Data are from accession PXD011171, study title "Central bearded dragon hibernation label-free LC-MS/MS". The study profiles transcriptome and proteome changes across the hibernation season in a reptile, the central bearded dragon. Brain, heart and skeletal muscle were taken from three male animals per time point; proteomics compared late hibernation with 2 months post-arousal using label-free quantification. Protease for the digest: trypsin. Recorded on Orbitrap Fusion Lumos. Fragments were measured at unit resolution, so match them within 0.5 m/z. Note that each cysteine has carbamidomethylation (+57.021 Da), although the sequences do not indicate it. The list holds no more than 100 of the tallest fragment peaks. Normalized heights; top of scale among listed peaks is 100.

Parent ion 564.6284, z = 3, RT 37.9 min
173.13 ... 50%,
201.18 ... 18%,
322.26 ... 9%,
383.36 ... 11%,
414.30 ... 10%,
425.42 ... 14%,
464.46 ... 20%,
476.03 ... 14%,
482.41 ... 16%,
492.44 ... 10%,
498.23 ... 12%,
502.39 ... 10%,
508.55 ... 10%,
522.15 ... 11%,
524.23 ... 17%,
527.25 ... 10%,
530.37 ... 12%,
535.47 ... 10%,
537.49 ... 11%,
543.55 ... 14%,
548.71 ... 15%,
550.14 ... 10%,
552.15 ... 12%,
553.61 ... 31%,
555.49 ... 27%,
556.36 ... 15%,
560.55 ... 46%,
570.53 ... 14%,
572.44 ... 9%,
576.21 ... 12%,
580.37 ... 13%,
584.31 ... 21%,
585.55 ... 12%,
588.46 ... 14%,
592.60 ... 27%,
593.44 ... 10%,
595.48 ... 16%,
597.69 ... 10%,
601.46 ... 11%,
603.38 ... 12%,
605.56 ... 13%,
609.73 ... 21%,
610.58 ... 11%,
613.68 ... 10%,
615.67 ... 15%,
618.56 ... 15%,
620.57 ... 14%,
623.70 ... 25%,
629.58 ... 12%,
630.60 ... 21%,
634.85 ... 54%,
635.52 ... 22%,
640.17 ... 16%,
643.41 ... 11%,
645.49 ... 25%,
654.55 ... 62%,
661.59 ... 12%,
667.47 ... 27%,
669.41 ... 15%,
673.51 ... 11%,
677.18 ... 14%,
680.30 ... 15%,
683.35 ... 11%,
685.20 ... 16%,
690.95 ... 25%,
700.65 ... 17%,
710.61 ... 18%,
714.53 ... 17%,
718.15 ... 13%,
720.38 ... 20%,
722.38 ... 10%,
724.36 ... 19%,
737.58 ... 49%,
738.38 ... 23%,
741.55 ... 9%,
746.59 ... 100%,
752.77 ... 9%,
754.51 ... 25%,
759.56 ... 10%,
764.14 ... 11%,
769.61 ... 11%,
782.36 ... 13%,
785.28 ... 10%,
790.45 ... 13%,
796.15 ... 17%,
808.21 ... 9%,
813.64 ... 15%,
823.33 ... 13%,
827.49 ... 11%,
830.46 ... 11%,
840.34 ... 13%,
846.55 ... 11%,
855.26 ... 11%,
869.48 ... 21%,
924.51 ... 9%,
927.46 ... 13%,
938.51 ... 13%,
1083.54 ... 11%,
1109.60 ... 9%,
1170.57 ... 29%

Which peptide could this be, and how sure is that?
TVAIHSDVDSNAVHVK 99%

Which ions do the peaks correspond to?
173.13 [a2] | 201.18 [b2] | 383.36 [y3] | 482.41 [y4] | 553.61 [y5] | 570.53 [b11++] | 654.55 [y12++] | 667.47 [y6] | 737.58 [y14-H2O++ or y7-NH3] | 746.59 [y14++] | 754.51 [y7] | 796.15 [y15++] | 869.48 [y8] | 938.51 [b9] | 1083.54 [y10] | 1170.57 [y11]

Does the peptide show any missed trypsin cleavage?
It has none.

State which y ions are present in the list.
y3, y4, y5, y6, y7, y8, y10, y11, y12, y14 and y15.